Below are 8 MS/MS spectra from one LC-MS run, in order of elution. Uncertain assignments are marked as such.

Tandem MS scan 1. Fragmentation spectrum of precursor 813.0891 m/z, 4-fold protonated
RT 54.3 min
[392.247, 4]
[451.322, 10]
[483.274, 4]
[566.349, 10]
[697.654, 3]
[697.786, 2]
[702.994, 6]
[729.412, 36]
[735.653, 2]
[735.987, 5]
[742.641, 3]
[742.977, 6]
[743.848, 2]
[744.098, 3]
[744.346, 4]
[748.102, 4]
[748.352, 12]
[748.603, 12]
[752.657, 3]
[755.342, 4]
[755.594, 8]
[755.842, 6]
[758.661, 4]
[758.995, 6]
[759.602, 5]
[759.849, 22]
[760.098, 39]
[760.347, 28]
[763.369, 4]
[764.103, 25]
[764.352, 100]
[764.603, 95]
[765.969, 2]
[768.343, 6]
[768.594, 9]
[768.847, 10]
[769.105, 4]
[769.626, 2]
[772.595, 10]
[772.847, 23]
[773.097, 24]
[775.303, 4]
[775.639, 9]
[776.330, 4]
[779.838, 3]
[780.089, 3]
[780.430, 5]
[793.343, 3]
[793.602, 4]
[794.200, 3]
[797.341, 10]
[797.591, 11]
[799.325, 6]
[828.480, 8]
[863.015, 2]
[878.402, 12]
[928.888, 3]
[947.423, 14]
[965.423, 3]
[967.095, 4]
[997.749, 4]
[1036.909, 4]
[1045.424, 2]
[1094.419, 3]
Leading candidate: [+304.2071]-SPC[+57.0215]NDS[+79.9663]PNHS[+79.9663]FNNM[+15.9949]SDHVYDK[+304.2071] - toss-up / [+304.2071]-SPC[+57.0215]NDS[+79.9663]PNHSFNNM[+15.9949]S[+79.9663]DHVYDK[+304.2071] - toss-up / [+304.2071]-SPC[+57.0215]NDSPNHS[+79.9663]FNNM[+15.9949]S[+79.9663]DHVYDK[+304.2071] - long shot
The fragments leave the site open.
Peak annotations, assuming the first:
451.322  y(1)
566.349  y(2)
729.412  y(3)
828.480  y(4)
483.274  y(5)++
735.653  y(15)+++
392.247  b(1)
763.369  b(4)
878.402  b(5)
947.423  b(6)-H3PO4
735.987  y(15)+++ iso1

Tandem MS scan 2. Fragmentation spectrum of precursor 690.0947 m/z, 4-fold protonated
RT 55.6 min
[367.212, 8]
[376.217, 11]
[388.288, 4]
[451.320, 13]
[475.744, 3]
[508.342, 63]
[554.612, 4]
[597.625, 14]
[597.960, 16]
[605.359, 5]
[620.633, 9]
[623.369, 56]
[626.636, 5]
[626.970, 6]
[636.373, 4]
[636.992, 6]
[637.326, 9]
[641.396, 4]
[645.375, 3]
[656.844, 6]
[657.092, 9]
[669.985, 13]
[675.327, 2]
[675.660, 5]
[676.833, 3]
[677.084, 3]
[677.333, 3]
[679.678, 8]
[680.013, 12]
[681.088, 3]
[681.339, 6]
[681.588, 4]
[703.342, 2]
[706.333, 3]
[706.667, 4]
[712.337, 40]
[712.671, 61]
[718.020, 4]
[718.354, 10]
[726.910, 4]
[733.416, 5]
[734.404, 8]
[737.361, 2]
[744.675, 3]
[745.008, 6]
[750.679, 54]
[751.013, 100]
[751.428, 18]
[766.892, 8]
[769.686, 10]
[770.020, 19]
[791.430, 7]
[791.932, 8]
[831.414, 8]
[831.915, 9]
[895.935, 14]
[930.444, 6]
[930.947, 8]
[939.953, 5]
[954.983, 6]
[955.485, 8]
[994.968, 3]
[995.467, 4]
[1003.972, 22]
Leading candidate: [+304.2071]-K[+304.2071]HS[+79.9663]DNVYEESEQDGK[+304.2071] - toss-up / [+304.2071]-K[+304.2071]HSDNVY[+79.9663]EESEQDGK[+304.2071] - long shot / [+304.2071]-K[+304.2071]HSDNVYEES[+79.9663]EQDGK[+304.2071] - long shot
The fragments leave the site open.
Peak annotations, assuming the first:
451.320  y(1)
508.342  y(2)
623.369  y(3)
751.428  y(4)
376.217  y(4)++
766.892  b(7)++
831.414  b(8)++
554.612  b(8)+++
895.935  b(9)++
597.625  b(9)+++
626.636  b(10)+++
1003.972  b(11)++
712.337  b(12)+++
750.679  b(13)+++
769.686  b(14)+++
605.359  y(3)-H2O
733.416  y(4)-H2O
734.404  y(4)-NH3
367.212  y(4)-H2O++
475.744  y(6)-NH3++
636.373  b(6)-H3PO4++
930.444  b(10)-H2O++
954.983  b(11)-H3PO4++
994.968  b(11)-H2O++
995.467  b(11)-NH3++
597.960  b(9)+++ iso1
626.970  b(10)+++ iso1
712.671  b(12)+++ iso1
751.013  b(13)+++ iso1
770.020  b(14)+++ iso1
831.915  b(8)++ iso1
930.947  b(10)-H2O++ iso1
955.485  b(11)-H3PO4++ iso1

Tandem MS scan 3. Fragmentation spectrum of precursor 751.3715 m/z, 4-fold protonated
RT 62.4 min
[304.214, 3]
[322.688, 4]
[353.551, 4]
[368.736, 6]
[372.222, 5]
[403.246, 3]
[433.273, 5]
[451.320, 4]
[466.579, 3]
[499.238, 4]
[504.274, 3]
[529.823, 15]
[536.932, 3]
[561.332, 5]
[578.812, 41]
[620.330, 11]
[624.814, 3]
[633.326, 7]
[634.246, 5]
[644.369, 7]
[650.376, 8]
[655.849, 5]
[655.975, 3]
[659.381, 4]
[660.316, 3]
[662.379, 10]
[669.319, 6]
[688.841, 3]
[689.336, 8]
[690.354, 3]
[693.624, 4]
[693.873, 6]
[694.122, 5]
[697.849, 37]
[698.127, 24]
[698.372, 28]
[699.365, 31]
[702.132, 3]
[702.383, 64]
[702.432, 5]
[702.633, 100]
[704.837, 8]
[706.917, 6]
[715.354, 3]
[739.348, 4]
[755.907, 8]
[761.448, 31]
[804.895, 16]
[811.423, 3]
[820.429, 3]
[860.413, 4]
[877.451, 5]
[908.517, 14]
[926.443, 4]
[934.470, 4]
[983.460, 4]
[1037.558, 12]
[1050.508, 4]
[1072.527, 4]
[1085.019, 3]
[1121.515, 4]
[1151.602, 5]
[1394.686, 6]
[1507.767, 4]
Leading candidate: [+304.2071]-QQTVFENNEISAT[+79.9663]PRS[+79.9663]ERK[+304.2071] - near certain
Molecular formula: C109[13C]14H204N32[15N]4O46P2; Monoisotopic mass: 3001.4557 Da
Peak annotations:
451.320  y(1)
304.214  y(2)++
368.736  y(3)++
578.812  y(6)++
669.319  y(7)++
704.837  y(8)++
499.238  y(9)+++
804.895  y(10)++
536.932  y(10)+++
926.443  y(12)++
983.460  y(13)++
655.975  y(13)+++
1121.515  y(15)++
433.273  b(1)
561.332  b(2)
662.379  b(3)
761.448  b(4)
908.517  b(5)
1037.558  b(6)
1151.602  b(7)
1394.686  b(9)
1507.767  b(10)
1050.508  b(15)++
403.246  y(4)-H3PO4++
529.823  y(6)-H3PO4++
620.330  y(7)-H3PO4++
660.316  y(7)-H2O++
655.849  y(8)-H3PO4++
699.365  y(9)-H3PO4++
739.348  y(9)-H2O++
755.907  y(10)-H3PO4++
820.429  y(11)-H3PO4++
860.413  y(11)-H2O++
877.451  y(12)-H3PO4++
934.470  y(13)-H3PO4++
1072.527  y(15)-H3PO4++
644.369  b(3)-H2O
1085.019  b(16)-H3PO4++

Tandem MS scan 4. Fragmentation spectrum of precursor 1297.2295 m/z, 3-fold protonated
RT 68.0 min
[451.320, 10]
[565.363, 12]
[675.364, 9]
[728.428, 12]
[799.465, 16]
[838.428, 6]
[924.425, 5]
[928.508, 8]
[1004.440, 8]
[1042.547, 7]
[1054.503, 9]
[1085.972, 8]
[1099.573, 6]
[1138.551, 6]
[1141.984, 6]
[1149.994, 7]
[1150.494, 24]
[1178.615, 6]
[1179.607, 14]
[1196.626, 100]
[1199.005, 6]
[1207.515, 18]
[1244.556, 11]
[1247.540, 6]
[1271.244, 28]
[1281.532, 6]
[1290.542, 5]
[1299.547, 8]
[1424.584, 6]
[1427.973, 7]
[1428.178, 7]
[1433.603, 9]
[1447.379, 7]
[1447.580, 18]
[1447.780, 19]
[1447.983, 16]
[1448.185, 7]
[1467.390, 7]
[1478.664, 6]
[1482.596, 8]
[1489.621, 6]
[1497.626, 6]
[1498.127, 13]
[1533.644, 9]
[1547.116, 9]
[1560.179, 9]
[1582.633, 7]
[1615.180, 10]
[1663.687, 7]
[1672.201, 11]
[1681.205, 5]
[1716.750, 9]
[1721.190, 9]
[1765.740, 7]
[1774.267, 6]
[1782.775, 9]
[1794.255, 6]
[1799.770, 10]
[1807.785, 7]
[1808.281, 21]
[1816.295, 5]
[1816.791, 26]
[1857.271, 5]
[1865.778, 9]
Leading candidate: [+304.2071]-GPSEYSEYNRNNMC[+57.0215]YENNS[+79.9663]PGNEAYNK[+304.2071] - very likely
Molecular formula: C148[13C]14H240N41[15N]4O60PS2; Monoisotopic mass: 3888.6642 Da
Peak annotations:
451.320  y(1)
565.363  y(2)
728.428  y(3)
799.465  y(4)
928.508  y(5)
1042.547  y(6)
1099.573  y(7)
1196.626  y(8)
675.364  b(4)
838.428  b(5)
1054.503  b(7)
1149.994  b(16)++
1424.584  b(21)++
1178.615  y(8)-H2O
1179.607  y(8)-NH3
1663.687  y(24)-H2O++

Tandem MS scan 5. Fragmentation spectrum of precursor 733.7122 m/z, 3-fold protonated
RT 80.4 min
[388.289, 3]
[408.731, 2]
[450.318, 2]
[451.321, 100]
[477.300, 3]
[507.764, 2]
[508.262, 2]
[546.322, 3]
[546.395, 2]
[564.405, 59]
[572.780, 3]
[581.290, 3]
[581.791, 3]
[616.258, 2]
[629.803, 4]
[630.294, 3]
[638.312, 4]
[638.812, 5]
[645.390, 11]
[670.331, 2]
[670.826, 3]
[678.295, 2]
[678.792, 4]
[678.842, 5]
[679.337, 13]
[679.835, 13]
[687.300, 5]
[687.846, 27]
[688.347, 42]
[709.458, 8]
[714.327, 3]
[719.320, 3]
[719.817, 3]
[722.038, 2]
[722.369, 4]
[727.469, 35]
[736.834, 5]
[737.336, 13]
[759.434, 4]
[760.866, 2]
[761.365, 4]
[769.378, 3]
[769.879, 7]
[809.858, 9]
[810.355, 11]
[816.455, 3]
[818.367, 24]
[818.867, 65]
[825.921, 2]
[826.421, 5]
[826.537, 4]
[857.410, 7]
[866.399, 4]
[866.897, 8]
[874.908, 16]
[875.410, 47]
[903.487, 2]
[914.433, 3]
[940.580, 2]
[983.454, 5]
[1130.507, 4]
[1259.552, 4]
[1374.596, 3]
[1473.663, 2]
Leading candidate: [+304.2071]-TAS[+79.9663]VNGSEENVYLK[+304.2071] - very likely
Molecular formula: C80[13C]14H154N19[15N]4O34P; Monoisotopic mass: 2198.1117 Da
Peak annotations:
451.321  y(1)
564.405  y(2)
727.469  y(3)
826.537  y(4)
940.580  y(5)
477.300  b(2)
857.410  b(5)
914.433  b(6)
1130.507  b(8)
1259.552  b(9)
546.395  y(2)-H2O
709.458  y(3)-H2O
546.322  b(3)-H3PO4
645.390  b(4)-H3PO4
759.434  b(5)-H3PO4
816.455  b(6)-H3PO4
903.487  b(7)-H3PO4
983.454  b(7)-H2O

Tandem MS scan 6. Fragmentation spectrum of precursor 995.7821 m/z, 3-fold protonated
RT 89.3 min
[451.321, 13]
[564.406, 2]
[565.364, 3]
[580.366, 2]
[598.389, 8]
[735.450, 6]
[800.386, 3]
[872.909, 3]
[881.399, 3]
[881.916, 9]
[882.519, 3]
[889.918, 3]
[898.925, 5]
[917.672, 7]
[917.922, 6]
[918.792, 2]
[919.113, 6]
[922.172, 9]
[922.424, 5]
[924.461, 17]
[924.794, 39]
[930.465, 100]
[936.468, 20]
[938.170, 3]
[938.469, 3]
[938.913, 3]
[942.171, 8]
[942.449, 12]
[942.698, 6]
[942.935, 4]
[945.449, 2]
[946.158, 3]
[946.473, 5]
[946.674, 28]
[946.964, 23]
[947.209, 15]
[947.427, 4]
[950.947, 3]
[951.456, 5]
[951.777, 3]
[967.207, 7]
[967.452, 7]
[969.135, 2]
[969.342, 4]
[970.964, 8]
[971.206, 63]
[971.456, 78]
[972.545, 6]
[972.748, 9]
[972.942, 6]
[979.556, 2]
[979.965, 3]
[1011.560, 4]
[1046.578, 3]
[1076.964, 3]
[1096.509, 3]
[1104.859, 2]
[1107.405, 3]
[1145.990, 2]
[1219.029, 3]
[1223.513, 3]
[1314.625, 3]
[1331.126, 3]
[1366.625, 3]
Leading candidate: [+304.2071]-SRS[+79.9663]S[+79.9663]NNIYTNEEDEFHFK[+304.2071] - toss-up / [+304.2071]-S[+79.9663]RSS[+79.9663]NNIYTNEEDEFHFK[+304.2071] - long shot / [+304.2071]-S[+79.9663]RS[+79.9663]SNNIYTNEEDEFHFK[+304.2071] - long shot
The fragments leave the site open.
Peak annotations, assuming the first:
451.321  y(1)
598.389  y(2)
735.450  y(3)
882.519  y(4)
1011.560  y(5)
800.386  y(10)++
881.916  y(11)++
938.469  y(12)++
1223.513  b(7)
872.909  y(11)-H2O++
881.399  b(12)-H3PO4++
938.913  b(13)-H3PO4++
1076.964  b(15)-H3PO4++
1219.029  b(17)-H3PO4++

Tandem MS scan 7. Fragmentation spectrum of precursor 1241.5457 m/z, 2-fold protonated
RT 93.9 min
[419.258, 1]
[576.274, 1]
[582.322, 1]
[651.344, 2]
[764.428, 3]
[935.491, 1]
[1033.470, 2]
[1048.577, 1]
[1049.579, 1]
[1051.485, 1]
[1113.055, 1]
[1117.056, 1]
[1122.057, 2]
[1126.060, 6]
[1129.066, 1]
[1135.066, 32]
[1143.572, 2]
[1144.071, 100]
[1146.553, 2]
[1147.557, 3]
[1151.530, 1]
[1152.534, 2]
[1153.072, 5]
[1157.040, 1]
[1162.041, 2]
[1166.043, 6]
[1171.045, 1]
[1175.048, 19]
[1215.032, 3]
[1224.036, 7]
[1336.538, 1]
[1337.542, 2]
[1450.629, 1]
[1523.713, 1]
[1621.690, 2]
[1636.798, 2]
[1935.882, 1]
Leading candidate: [+304.2071]-NYS[+79.9663]LGNLSTGTTSQGS[+79.9663]TSSR - long shot / [+304.2071]-NYS[+79.9663]LGNLSTGTTSQGSTS[+79.9663]SR - long shot / [+304.2071]-NYS[+79.9663]LGNLSTGTTSQGSTSS[+79.9663]R - long shot / [+304.2071]-NYS[+79.9663]LGNLSTGTTSQGST[+79.9663]SSR - long shot
The fragments leave the site open.
Peak annotations, assuming the first:
1336.538  y(13)
419.258  b(1)
582.322  b(2)
1033.470  b(6)
1146.553  b(7)
576.274  y(6)-H3PO4
1151.530  y(12)-H3PO4
651.344  b(3)-H3PO4
764.428  b(4)-H3PO4
935.491  b(6)-H3PO4
1048.577  b(7)-H3PO4
1049.579  b(7)-H3PO4 iso1
1147.557  b(7) iso1
1152.534  y(12)-H3PO4 iso1
1337.542  y(13) iso1

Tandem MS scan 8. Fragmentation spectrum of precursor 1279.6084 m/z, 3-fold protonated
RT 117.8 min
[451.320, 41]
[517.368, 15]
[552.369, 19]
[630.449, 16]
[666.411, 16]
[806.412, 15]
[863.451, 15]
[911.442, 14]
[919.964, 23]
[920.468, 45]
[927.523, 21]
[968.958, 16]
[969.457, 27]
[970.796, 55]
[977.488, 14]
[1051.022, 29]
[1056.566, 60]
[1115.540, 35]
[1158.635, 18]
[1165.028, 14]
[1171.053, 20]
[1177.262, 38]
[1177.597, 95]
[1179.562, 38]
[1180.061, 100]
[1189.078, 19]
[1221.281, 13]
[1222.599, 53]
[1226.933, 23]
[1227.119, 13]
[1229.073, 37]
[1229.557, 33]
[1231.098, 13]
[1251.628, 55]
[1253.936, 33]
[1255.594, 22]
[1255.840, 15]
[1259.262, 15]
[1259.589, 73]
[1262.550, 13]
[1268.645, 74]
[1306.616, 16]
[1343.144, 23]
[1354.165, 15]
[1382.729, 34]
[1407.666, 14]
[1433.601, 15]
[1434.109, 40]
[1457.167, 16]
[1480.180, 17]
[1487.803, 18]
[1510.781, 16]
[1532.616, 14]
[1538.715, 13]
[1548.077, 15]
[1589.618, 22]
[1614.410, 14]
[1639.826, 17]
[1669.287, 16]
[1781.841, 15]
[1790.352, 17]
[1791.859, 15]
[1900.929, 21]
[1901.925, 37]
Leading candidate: [+304.2071]-VILS[+79.9663]ESNEHSNNLDNFEEIPDEFNNTK[+304.2071] - likely / [+304.2071]-VILSES[+79.9663]NEHSNNLDNFEEIPDEFNNTK[+304.2071] - long shot
The fragments leave the site open.
Peak annotations, assuming the first:
451.320  y(1)
552.369  y(2)
666.411  y(3)
927.523  y(5)
1056.566  y(6)
1268.645  y(8)
1510.781  y(10)
1639.826  y(11)
1900.929  y(13)
517.368  b(2)
630.449  b(3)
911.442  b(13)++
968.958  b(14)++
1251.628  y(8)-NH3
1158.635  b(8)-H3PO4
1382.729  b(10)-H3PO4
919.964  b(14)-H3PO4++
1179.562  b(18)-H3PO4++
920.468  b(14)-H3PO4++ iso1
969.457  b(14)++ iso1
1180.061  b(18)-H3PO4++ iso1
1901.925  y(13) iso1

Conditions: The analysed material came from Plasmodium falciparum 3D7. Saponin-lysed schizonts, urea extraction, LysC/trypsin digestion, TMTpro 18-plex labelling, SMOAC (TiO2 and Fe-NTA) phosphopeptide enrichment, high-pH reversed-phase fractionation; nanoLC on 50 cm EASY-Spray column, Orbitrap DDA with HCD MS2 and SPS MS3. Sample details: strain: 3D7; material: schizonts; treatment: compound 2 for 2 h then washout for 15 min; extract: phosphopeptides (SMOAC TiO2 and Fe-NTA), high pH reversed-phase fraction; tmt mix: PKG-GFP control, pkg T695A and pkg T695E lines (rapamycin treated), 3 biological x 2 technical replicates; fraction: 4. The digest was prepared with trypsin. The instrument was Orbitrap Eclipse, and the fragmentation method was CID.